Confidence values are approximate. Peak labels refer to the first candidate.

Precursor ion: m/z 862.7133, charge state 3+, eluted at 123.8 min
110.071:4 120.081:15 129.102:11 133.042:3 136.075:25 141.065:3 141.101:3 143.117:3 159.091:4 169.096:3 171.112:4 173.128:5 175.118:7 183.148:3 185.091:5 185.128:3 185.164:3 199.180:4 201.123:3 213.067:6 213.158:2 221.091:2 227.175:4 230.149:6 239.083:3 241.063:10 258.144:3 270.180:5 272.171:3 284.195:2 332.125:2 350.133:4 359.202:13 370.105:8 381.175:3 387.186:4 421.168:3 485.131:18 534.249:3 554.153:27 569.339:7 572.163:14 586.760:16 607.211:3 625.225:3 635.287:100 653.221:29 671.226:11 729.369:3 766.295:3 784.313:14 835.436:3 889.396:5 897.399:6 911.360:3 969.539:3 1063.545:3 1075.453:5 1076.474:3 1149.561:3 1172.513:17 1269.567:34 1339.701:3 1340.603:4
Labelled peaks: 175.118 -> y1 +R, 359.202 -> y3 +PS, 569.339 -> y5 +PL, 729.369 -> y6 +C[Carbamidomethyl], 889.396 -> y7 +C[Carbamidomethyl], 1075.453 -> y9 +GE, 1172.513 -> y10 +P, 586.760 -> y10²⁺, 1269.567 -> y11 +P, 635.287 -> y11²⁺, 1340.603 -> y12 +A, 241.063 -> b2 +C[Pyro-carbamidomethyl]P, 370.105 -> b3 +E, 485.131 -> b4 +D, 572.163 -> b5 +S, 671.226 -> b6 +V, 784.313 -> b7 +L, 897.399 -> b8 +I, 554.153 -> b5-H2O, 653.221 -> b6-H2O, 213.067 -> a2, 141.101 -> AP-CO internal, 169.096 -> AP internal, 185.091 -> PS internal, 185.164 -> VL-CO internal, 199.180 -> LI-CO internal, 213.158 -> VL internal, 221.091 -> GY internal, 227.175 -> LI internal, 332.125 -> EGY-H2O internal, 350.133 -> EGY internal, 381.175 -> PPGE internal, 421.168 -> EGYA internal, 133.042 -> Imm-C(cam), 136.075 -> Imm-Y
Leading candidate: C[Pyro-carbamidomethyl]PEDSVLIEGYAPPGEC[Carbamidomethyl]C[Carbamidomethyl]PLPSR [moderate, 75%]
Precursor neutral mass: 2585.118 Da

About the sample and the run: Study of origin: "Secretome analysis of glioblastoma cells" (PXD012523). The origin of the sample is Homo sapiens. Conditions of this sample: strain: LN308 glioblastoma cell line; material: conditioned medium (secretome); medium: serum-free DMEM; extract: ethanol-precipitated proteins, tryptic digest. Protein cleavage by trypsin. Mass spectrometer Q Exactive, fragmentation HCD.